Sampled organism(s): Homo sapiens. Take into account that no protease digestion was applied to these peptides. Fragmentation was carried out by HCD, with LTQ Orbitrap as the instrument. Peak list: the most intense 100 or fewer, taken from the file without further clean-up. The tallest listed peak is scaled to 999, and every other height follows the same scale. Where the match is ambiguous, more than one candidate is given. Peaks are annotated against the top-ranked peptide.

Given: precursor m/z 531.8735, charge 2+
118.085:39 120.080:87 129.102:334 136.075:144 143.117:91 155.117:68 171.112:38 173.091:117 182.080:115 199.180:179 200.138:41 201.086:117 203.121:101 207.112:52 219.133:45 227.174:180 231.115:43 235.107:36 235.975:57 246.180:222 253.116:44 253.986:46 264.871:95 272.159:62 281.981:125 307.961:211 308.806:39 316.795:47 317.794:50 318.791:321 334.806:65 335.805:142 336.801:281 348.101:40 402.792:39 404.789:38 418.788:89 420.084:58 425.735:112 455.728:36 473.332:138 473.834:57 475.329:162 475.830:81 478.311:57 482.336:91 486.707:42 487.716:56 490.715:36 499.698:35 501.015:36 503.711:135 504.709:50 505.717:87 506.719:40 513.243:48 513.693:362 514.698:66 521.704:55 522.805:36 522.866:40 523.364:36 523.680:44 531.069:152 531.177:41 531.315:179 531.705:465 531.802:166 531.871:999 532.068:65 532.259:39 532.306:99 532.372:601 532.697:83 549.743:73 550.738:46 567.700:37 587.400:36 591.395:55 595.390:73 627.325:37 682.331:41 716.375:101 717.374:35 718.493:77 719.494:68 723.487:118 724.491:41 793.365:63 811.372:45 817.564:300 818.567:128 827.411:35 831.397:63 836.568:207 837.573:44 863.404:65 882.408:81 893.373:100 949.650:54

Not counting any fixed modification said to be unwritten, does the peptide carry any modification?
No, nothing to report.

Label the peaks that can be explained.
y1 +V 118.09
y2 +K 246.18
y5 +HLV 595.39
y6 +K 723.49
y7 +I 836.57
y7++ 418.79
y8 +L 949.65
y8++ 475.33
b2 +IL 227.17
b6 718.49
b7 +V 817.56
b8++ +K 473.33
b5-H2O 587.40
a2 199.18
prec-H2O++ 522.87
prec++ 531.87
int. KHLV 478.31
b8++ M+1 473.83
y8++ M+1 475.83
prec-H2O++ M+1 523.36
b6 M+1 719.49
y6 M+1 724.49
b7 M+1 818.57
y7 M+1 837.57

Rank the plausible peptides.
ILIKHLVKV
Probability correct: 99%